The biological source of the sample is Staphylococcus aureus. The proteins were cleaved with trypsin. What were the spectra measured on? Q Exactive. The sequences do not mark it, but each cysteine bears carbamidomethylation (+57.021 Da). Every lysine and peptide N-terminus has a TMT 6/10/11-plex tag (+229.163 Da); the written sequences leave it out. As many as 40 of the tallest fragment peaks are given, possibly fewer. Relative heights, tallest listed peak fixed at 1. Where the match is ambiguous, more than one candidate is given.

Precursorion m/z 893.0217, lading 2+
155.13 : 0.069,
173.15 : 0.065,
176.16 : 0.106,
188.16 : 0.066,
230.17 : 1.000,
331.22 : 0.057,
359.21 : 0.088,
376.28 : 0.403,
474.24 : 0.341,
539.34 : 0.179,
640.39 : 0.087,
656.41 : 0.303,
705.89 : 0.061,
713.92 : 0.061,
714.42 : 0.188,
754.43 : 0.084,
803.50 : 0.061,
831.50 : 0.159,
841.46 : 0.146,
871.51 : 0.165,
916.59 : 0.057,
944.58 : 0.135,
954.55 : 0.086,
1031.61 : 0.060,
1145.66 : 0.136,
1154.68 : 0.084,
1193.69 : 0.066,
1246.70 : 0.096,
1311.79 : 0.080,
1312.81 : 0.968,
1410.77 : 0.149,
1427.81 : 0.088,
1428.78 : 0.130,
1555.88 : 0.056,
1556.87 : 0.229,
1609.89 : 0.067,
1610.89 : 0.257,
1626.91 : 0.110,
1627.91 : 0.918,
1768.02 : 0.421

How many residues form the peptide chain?
Residues: 9.

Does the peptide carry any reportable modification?
Modifications to report: none.

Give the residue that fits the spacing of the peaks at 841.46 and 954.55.
With a residue mass of 113.08, leucine or isoleucine (L/I) matches the gap of 113.09.

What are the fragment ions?
376.28	y1 +K
539.34	y2 +Y
640.39	y3 +T
754.43	y4 +N
841.46	y5 +S
954.55	y6 +L
1311.79	y7 +K
656.41	y7++
713.92	y8++ +D
359.21	b1 +E
474.24	b2 +D
831.50	b3 +K
944.58	b4 +L
1031.61	b5 +S
1145.66	b6 +N
1246.70	b7 +T
331.22	a1
803.50	a3
916.59	a4
230.17	tag ion

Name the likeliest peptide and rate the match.
EDKLSNTYK (99%)

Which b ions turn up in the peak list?
b1, b2, b3, b4, b5, b6 and b7.

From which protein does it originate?
Conserved virulence factor C (cvfC, Q931R7), residues 24 to 32.

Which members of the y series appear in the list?
y1, y2, y3, y4, y5, y6, y7 and y8.

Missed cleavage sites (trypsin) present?
1: after K3.